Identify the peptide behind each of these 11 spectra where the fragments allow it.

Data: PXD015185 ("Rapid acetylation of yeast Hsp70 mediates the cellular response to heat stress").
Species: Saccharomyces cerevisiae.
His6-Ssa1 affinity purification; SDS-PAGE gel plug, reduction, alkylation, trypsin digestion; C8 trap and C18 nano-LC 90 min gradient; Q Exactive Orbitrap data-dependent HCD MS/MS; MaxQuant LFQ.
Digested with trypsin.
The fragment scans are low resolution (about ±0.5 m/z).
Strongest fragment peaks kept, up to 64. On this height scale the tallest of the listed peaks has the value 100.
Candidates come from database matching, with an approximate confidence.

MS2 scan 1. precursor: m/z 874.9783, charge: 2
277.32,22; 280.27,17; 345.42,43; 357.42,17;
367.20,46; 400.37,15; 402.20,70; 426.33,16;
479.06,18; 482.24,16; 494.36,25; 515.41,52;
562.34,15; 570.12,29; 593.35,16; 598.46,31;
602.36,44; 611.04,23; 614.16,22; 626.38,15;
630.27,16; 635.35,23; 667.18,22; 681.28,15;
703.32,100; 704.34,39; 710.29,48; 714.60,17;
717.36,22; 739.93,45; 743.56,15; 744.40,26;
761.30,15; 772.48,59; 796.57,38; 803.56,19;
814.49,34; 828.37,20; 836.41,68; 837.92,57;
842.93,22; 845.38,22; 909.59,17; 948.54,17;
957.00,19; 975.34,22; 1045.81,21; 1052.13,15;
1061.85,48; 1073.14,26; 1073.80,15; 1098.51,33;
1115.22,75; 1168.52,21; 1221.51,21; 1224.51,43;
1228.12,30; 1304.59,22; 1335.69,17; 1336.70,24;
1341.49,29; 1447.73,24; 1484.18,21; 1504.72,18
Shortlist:
  IEVADFQELTSIGLGR as its M+1 isotope | 90%
Chemical formula: C77H126N20O26; Calculated monoisotopic mass: 1746.9152 Da; Share of listed intensity explained: 23%
Annotation: y7+ = 703.32; y4+ = 402.20; y5+ = 515.41; y6+ = 602.36; y3+ = 345.42; y7+ isotope = 704.34; y11++ = 611.04; b7+ = 803.56; y12+ = 1335.69; y10+ = 1073.80

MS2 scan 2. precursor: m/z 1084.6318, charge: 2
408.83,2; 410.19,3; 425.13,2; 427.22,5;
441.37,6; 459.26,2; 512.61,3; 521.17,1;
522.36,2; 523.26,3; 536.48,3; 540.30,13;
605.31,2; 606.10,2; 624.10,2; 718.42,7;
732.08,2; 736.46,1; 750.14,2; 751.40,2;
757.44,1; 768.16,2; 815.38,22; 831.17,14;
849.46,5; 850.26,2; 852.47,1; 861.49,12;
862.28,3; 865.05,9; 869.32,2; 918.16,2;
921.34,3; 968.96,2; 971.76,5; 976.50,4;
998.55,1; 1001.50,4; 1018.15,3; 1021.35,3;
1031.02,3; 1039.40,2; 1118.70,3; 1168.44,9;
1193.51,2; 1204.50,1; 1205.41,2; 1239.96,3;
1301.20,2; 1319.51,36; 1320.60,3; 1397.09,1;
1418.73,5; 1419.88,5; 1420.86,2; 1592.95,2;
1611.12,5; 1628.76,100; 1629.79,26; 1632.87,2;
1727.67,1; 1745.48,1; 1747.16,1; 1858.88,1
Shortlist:
  IITIVPLVN[+0.9840]DLDPLDILYK | 95%
Chemical formula: C103H170N20O30; Calculated monoisotopic mass: 2167.2392 Da; Share of listed intensity explained: 64%
Annotation: y14+ = 1628.76; y11+ = 1319.51; y14+ isotope = 1629.79; y14++ = 815.38; b5+ = 540.30; y7+ = 861.49; b4+ = 441.37; y17++ = 971.76; y12+ = 1418.73; b8+ = 849.46; y12+ isotope = 1419.88; y8+ = 976.50; y11+ isotope = 1320.60; b5-H2O+ = 522.36; b15+ = 1632.87

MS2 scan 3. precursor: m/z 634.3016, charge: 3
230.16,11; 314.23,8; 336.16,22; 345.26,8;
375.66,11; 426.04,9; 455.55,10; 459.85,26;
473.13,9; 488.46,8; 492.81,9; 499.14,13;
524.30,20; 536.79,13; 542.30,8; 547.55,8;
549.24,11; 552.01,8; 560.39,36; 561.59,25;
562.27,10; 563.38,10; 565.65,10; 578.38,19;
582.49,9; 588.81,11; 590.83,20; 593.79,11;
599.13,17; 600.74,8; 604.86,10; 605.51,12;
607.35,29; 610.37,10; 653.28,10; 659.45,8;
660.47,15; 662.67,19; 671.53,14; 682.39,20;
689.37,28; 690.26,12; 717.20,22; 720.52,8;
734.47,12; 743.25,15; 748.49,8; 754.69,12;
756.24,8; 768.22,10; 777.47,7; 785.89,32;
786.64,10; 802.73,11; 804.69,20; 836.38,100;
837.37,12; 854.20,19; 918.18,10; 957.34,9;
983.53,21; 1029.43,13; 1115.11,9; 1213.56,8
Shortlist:
  TKTHDVGDEGGN[+0.9840]ESTKPK | 98%
Chemical formula: C77H125N23O33; Calculated monoisotopic mass: 1899.8810 Da; Share of listed intensity explained: 39%
Annotation: y16++ = 836.38; y5+ = 560.39; y15++ = 785.89; y6+ = 689.37; y9++ = 459.85; b9+ = 983.53; y10++ or y15+++ = 524.30; b6+ = 682.39; b13++ = 671.53; y6+ isotope = 690.26; b11++ = 549.24; b2+ = 230.16; y12++ = 610.37; b3-NH3+ = 314.23; y6++ = 345.26; b15-H2O++ = 756.24; y5-H2O+ = 542.30

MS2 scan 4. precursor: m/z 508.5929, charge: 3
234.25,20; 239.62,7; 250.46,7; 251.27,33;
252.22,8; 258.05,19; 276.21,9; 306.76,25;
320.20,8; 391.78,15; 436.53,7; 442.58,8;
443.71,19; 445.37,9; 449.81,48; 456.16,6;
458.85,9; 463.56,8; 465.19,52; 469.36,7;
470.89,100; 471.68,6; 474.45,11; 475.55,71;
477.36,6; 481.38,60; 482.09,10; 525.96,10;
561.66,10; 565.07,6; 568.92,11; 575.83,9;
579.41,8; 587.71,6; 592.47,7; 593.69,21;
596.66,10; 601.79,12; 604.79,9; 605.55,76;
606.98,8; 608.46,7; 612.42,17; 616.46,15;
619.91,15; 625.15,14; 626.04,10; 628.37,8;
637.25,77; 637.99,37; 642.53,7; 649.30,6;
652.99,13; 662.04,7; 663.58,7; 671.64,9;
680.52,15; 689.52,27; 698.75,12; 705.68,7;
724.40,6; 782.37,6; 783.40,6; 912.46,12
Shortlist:
  LHSM[+15.9949]KEGIHAQQ[+0.9840]K | 70%
  LHSM[+15.9949]KEGIHAQ[+0.9840]QK | 25%
Annotation for the first candidate: y11++ = 637.25; y4+ = 475.55; b2+ = 251.27; b12++ = 689.52; y5++ = 306.76; y5+ = 612.42; b12-H2O++ = 680.52; b11++ = 625.15; b8+ = 912.46; y2+ = 276.21; b3-H2O+ = 320.20; b6-H2O+ = 724.40

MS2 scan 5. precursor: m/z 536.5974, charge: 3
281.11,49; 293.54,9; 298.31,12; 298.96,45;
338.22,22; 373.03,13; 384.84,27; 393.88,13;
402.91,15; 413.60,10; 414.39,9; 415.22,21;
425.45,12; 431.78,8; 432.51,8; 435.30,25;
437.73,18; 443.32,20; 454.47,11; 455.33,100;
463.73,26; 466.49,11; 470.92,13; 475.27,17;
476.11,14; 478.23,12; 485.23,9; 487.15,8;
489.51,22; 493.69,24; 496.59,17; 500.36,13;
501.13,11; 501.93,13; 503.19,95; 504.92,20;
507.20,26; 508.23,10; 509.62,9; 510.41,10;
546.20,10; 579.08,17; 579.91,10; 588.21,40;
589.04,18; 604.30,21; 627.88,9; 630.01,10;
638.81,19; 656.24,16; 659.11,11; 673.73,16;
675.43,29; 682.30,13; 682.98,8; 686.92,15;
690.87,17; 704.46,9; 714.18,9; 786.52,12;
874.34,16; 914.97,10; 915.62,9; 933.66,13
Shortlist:
  ENSTNKEEAESLKK as its M+1 isotope | 45%
  EN[+0.9840]STNKEEAESLKK | 40%
  another sequence or form | 15%
Annotation for the first candidate: y12+++ = 455.33; y10++ = 588.21; y6+ = 675.43; y5+ = 604.30; y11++ = 638.81; y4+ = 475.27; b6-H2O+ = 656.24; y7++ = 402.91; y12++ = 682.30; b5+ = 546.20

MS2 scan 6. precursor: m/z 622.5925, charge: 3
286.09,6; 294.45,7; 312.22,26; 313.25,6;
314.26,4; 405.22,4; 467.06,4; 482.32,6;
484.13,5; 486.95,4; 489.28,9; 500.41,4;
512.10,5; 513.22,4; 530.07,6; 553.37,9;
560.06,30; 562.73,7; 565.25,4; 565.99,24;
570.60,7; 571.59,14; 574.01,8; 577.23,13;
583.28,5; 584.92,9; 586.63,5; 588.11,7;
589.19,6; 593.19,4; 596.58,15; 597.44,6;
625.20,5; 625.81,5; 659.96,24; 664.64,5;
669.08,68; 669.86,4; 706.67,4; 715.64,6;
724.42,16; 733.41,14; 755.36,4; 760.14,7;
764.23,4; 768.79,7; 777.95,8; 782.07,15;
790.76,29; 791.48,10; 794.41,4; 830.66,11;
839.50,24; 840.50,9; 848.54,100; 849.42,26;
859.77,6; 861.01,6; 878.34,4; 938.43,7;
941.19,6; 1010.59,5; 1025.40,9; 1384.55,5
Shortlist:
  GLDDESGPTHGNDSGN[+0.9840]HR | 98%
Chemical formula: C72H108N26O33; Calculated monoisotopic mass: 1864.7572 Da; Share of listed intensity explained: 56%
Annotation: y16++ = 848.54; y13++ = 669.08; y16-H2O+++ = 560.06; y15++ = 790.76; y2+ = 312.22; y16-H2O++ or y8-H2O+ = 839.50; y13-H2O++ = 659.96; y16+++ = 565.99; y14-H2O++ = 724.42; y11++ = 596.58; y14++ = 733.41; y5-H2O+ = 553.37; b16++ = 777.95; b5+ = 530.07; y4+ = 484.13; b5-H2O+ = 512.10; y12++ = 625.20

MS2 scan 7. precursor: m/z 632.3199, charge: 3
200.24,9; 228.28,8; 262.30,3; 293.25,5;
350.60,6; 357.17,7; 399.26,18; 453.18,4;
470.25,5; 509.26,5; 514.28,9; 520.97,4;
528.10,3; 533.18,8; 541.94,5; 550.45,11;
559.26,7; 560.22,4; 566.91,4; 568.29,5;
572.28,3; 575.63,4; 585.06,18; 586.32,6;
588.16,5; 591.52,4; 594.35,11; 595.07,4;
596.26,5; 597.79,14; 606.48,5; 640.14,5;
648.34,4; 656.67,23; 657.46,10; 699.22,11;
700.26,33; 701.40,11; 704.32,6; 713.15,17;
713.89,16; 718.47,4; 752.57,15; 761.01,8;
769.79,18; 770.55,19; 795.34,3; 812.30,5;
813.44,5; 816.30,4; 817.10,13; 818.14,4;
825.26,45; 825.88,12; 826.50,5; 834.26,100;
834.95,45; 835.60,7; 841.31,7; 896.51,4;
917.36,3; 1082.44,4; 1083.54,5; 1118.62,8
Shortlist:
  NIELIGHGTFLN[+0.9840]ADHSR | 85%
  another sequence or form | 15%
Chemical formula: C82H127N25O27; Calculated monoisotopic mass: 1893.9333 Da; Share of listed intensity explained: 49%
Annotation: y15++ or b8+ = 834.26; y6+ = 700.26; y12++ = 656.67; y5+ = 585.06; y3+ = 399.26; y14++ = 769.79; y13++ = 713.15; y15-NH3++ or y15-H2O++ = 825.88; y6+ isotope = 701.40; y16+++ = 594.35; y4+ = 514.28; a2+ or y3++ = 200.24; y14-H2O++ = 761.01; b10-H2O++ or b10-NH3++ = 533.18; b2+ = 228.28; y10+ = 1118.62; b3+ = 357.17; b10++ = 541.94; b4+ = 470.25; b10+ = 1082.44; y7-H2O+ = 795.34; y2+ = 262.30

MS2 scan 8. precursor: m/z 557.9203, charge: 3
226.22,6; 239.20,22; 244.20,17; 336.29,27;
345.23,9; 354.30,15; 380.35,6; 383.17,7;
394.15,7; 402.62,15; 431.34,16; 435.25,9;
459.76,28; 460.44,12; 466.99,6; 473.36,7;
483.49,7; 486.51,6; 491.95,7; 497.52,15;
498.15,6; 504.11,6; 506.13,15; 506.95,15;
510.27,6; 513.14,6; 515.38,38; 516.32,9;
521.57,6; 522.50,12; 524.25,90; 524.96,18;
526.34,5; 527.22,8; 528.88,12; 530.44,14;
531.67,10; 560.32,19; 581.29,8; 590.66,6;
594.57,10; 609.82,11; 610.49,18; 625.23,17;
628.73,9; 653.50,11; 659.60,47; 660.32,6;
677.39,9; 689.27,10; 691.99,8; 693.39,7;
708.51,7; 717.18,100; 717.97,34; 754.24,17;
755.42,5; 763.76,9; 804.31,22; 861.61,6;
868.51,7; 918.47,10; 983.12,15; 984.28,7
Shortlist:
  THDVGDEGGN[+0.9840]ESTKPK | 99%
Chemical formula: C67H106N20O30; Calculated monoisotopic mass: 1670.7384 Da; Share of listed intensity explained: 56%
Annotation: y14++ = 717.18; y10++ = 524.25; y13++ = 659.60; y10-H2O++ = 515.38; y9++ = 459.76; y7+ = 804.31; b2+ = 239.20; y5+ = 560.32; y12++ = 610.49; b6+ = 625.23; y2+ = 244.20; b7+ = 754.24; y8++ = 431.34; b3+ or y3-H2O+ = 354.30; y6+ = 689.27; y9+ = 918.47; b15++ = 763.76; y6++ = 345.23; b9+ = 868.51; y4+ = 473.36; b5+ = 510.27; y2-H2O+ = 226.22; b7+ isotope = 755.42

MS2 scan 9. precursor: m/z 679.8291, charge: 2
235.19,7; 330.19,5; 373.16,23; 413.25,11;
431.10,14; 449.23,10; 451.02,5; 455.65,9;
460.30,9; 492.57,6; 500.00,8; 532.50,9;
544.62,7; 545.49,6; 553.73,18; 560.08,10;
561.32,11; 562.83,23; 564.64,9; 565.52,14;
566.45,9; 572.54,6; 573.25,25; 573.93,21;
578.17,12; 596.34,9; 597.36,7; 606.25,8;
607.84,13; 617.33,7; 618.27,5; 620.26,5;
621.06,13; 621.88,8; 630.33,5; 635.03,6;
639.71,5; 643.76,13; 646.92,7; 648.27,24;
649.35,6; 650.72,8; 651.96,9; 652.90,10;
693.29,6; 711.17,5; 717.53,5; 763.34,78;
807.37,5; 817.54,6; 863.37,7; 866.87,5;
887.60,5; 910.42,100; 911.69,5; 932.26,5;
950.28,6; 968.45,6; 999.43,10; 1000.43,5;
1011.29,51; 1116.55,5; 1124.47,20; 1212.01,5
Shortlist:
  FSLTFN[+0.9840]STSPEK | 99%
Chemical formula: C61H91N13O22; Calculated monoisotopic mass: 1357.6402 Da; Share of listed intensity explained: 57%
Annotation: y8+ = 910.42; y7+ = 763.34; y9+ = 1011.29; y6+ = 648.27; y3+ = 373.16; y10++ = 562.83; y10+ = 1124.47; y10-H2O++ = 553.73; b4-H2O+ = 431.10; b5-H2O+ = 578.17; y5+ = 561.32; b4+ = 449.23; y4+ = 460.30; b5+ = 596.34; y8++ = 455.65; y11++ = 606.25; b2+ = 235.19; b9-H2O+ = 968.45; y6+ isotope = 649.35; b6-H2O+ = 693.29; y6-H2O+ = 630.33; b3-H2O+ = 330.19

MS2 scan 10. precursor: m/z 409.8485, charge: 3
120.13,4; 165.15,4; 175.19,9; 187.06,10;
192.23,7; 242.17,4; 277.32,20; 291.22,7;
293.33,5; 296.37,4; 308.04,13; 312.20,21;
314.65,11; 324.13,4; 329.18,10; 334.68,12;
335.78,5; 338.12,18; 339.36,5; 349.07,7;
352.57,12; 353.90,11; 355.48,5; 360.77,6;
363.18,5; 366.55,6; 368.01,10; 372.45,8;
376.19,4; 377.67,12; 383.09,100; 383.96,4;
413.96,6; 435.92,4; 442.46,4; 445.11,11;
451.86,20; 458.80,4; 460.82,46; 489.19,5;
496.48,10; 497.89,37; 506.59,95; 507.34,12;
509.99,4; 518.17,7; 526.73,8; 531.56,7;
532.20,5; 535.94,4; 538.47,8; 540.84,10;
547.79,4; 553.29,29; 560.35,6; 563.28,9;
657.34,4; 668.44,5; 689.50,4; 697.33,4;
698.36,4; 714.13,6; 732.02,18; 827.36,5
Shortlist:
  FC[+57.0215]HDN[+0.9840]GIAHR | 99%
Chemical formula: C51H74N18O16S; Calculated monoisotopic mass: 1226.5251 Da; Share of listed intensity explained: 49%
Annotation: y3+ = 383.09; y8++ = 460.82; y5+ = 553.29; y2+ = 312.20; y5++ = 277.32; y8-H2O++ = 451.86; b6+ = 732.02; b5++ = 338.12; b2+ = 308.04; y6++ = 334.68; b3+ = 445.11; y9++ = 540.84; y4+ = 496.48; b5-H2O++ = 329.18; y1+ = 175.19; b6++ = 366.55; b4+ = 560.35; y6+ = 668.44; b8++ = 458.80; y3+ isotope = 383.96

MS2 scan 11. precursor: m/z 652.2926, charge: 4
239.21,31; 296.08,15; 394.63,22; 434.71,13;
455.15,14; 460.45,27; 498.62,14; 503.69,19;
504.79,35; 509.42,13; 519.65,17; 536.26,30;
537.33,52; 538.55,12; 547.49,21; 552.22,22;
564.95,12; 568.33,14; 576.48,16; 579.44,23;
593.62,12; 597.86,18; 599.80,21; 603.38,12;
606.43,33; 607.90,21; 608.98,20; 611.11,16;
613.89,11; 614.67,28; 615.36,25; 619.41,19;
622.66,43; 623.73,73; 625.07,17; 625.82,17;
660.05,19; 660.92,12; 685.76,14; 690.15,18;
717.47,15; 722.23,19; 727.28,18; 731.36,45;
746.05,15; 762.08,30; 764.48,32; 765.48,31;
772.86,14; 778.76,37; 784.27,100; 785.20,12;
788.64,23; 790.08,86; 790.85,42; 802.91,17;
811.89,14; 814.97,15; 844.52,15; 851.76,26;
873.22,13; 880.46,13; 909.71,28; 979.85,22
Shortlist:
  THGLNHQNKNHNDDTDDLSN[+0.9840]STK | 15%
  THGLNHQNKN[+0.9840]HNDDTDDLSNSTK | 10%
  THGLNHQN[+0.9840]KNHNDDTDDLSNSTK | 10%
  THGLNHQNKNHN[+0.9840]DDTDDLSNSTK | 5%
  another sequence or form | 60%
Annotation for the first candidate: y21+++ = 790.08; y5+ = 537.33; y11++ = 606.43; b2+ = 239.21; b3+ = 296.08; y8+ = 880.46